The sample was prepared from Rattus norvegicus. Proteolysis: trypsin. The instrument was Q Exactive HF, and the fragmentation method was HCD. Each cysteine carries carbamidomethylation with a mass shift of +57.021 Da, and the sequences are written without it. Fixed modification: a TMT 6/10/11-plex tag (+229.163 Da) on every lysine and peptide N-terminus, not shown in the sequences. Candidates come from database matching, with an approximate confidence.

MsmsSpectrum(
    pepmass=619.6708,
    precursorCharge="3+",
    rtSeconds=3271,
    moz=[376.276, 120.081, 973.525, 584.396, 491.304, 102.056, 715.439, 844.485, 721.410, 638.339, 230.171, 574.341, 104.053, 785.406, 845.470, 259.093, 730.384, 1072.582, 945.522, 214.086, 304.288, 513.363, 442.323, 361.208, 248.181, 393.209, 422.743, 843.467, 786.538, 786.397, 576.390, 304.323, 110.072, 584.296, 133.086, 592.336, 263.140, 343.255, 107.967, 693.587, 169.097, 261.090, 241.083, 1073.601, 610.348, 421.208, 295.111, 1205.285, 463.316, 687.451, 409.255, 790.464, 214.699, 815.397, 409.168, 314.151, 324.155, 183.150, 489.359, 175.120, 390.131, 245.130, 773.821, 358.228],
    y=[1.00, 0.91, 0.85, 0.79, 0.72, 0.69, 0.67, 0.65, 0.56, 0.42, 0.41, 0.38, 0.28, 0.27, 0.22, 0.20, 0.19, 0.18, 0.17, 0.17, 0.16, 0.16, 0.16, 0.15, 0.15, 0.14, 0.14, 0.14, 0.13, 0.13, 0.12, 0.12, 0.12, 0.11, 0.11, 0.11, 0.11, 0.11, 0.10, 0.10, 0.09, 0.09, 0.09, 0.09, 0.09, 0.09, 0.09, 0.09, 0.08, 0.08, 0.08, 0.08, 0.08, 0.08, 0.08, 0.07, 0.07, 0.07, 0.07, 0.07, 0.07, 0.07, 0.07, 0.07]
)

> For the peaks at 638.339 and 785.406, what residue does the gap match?
The residue matching the gap of 147.067 is phenylalanine (F), residue mass 147.068.

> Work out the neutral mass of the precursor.
In daltons, 1855.991, from (m/z − 1.00728) × 3.

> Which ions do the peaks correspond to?
102.056 [Imm-E] | 104.053 [Imm-M] | 120.081 [Imm-F] | 230.171 [intact tag] | 241.083 [int(EE-H2O)] | 259.093 [int(EE)] | 261.090 [int(ME)] | 295.111 [int(FM(ox))] | 343.255 [b1] | 361.208 [y4-CH4SO++] | 376.276 [y1] | 390.131 [int(MEE)] | 393.209 [y4++] | 442.323 [b2] | 491.304 [y2] | 513.363 [b3] | 574.341 [y3-CH4SO] | 584.396 [b4] | 638.339 [y3] | 715.439 [b5] | 721.410 [y4-CH4SO] | 785.406 [y4] | 844.485 [b6] | 973.525 [b7] | 1072.582 [b8]

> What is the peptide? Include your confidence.
LVAAMEEVFM(ox)DK (prob. 0.99)

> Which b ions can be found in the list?
b1, b2, b3, b4, b5, b6, b7 and b8.

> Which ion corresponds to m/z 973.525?
The peak at m/z 973.525 is assigned to b7, which represents the first 7 residues (LVAAMEE), charge 1+.

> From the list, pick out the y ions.
y1, y2, y3 and y4.

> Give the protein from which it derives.
Deubiquitinating protein VCPIP1 (Vcpip1, Q8CF97), residues 412 to 423.